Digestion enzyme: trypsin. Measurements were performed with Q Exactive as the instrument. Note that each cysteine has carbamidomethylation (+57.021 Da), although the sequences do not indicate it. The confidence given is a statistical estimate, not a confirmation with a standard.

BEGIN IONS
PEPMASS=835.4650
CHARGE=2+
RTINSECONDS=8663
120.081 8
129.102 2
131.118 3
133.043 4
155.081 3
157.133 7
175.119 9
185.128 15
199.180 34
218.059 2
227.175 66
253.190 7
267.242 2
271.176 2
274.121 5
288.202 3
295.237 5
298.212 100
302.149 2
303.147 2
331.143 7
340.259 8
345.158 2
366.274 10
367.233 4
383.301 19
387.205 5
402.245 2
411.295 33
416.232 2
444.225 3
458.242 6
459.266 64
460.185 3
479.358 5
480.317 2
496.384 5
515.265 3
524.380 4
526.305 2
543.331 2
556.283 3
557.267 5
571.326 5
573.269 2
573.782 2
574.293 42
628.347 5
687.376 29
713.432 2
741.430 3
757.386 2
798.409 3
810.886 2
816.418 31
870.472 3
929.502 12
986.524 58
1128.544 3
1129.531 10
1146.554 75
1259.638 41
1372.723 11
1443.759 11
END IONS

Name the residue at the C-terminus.
Arginine, written R.

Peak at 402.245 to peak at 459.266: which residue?
A residue mass of 57.021, that of glycine (G), matches the observed gap of 57.021.

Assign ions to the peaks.
y1 at 175.119; y2 at 288.202; y3 at 402.245; y4 at 459.266; y5 at 574.293; y6 at 687.376; y7 at 816.418; y8 at 929.502; y9 at 986.524; y10 at 1146.554; y10++ at 573.782; y11 at 1259.638; y12 at 1372.723; y13 at 1443.759; b2 at 227.175; b3 at 298.212; b4 at 411.295; b5 at 524.380; b7 at 741.430; y2-NH3 at 271.176; y5-NH3 at 557.267; y7-H2O at 798.409; y10-H2O at 1128.544; y10-NH3 at 1129.531; a2 at 199.180; a4 at 383.301; a5 at 496.384; a7 at 713.432; internal LA-CO at 157.133; internal LA at 185.128; internal CG at 218.059; internal LC at 274.121; internal LCG at 331.143; internal LLC at 387.205; internal LLCG at 444.225; internal ALLC at 458.242; internal CGLE at 460.185; Imm-C(cam) at 133.043

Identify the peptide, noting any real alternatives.
LLALLCGLELN[+0.9840]GNLR [0.99]

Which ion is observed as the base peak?
m/z 298.212 = b3; the first 3 residues (LLA), charge 1+.

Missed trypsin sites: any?
Missed sites: 0.